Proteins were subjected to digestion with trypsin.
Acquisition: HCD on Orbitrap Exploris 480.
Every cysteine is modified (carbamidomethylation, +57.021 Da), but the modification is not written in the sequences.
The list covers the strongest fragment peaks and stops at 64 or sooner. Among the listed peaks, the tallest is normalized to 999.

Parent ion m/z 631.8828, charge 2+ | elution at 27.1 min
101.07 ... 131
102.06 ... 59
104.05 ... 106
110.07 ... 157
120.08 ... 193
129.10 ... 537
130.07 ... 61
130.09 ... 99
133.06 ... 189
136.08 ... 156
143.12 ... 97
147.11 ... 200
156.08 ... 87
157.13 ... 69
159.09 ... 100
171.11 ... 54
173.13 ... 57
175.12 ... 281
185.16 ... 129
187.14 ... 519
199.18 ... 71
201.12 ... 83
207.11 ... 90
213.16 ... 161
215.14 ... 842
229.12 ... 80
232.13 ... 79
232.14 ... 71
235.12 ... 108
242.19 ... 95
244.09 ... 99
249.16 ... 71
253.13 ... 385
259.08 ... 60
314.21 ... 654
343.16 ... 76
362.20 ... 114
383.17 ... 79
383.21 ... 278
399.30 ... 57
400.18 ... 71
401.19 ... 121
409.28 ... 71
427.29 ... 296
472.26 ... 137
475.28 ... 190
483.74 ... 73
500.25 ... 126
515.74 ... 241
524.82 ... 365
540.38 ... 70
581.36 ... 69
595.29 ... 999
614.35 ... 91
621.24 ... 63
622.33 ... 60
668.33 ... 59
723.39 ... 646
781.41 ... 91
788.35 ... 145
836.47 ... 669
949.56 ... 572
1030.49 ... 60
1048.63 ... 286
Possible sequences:
  TLVLLKPDAHR, probability 99%
Modifications: none | Theoretical neutral mass: 1261.7507 Da | Precursor error: +0.3 ppm | Intensity explained: 61% | Backbone bonds with an ion: 8 of 10 | From protein: Nucleoside diphosphate kinase (ndk, A0A126Y883) | Protein positions: 5-15 | Organism: Streptomyces albidoflavus | Neutral mass: 1261.751 Da | Stretches of unproven order: P7-D8, A9-H10
Peak identities:
110.07	Imm-H
175.12	y1
185.16	LV-28 internal
187.14	a2
213.16	LV internal
215.14	b2
242.19	LK internal
314.21	b3
362.20	y6^2
383.21	y3
399.30	a4
409.28	b4-18
427.29	b4
475.28	y8^2
524.82	y9^2
540.38	b5
581.36	y10^2
595.29	y5
723.39	y6
836.47	y7
949.56	y8
1048.63	y9